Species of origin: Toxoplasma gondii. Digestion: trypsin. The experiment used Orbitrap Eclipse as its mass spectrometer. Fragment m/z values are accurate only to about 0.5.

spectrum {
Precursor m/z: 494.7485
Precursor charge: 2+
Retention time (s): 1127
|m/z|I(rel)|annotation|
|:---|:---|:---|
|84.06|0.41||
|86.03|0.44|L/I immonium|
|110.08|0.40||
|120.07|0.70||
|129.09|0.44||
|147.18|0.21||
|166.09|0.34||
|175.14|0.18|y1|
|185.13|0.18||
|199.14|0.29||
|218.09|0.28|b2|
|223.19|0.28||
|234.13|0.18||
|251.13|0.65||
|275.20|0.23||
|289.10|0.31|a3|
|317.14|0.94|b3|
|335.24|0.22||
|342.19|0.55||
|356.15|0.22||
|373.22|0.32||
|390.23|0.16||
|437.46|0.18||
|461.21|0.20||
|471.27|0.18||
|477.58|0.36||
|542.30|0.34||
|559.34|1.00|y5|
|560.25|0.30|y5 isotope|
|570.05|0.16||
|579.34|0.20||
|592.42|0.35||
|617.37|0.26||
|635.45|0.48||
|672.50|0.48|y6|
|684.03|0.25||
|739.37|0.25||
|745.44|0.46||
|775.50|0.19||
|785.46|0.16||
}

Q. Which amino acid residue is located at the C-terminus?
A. R, arginine.

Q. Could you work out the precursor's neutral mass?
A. It is 987.482 Da, since (m/z − 1.00728) × 2 gives that value.

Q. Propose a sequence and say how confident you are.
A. C(+57.02)GVLPASER (95%)

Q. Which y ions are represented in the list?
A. y1, y5 and y6.

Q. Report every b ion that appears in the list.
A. b2 and b3.

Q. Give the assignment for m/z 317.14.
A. Assignment for m/z 317.14: b3, i.e. the first 3 residues (CGV), charge 1+.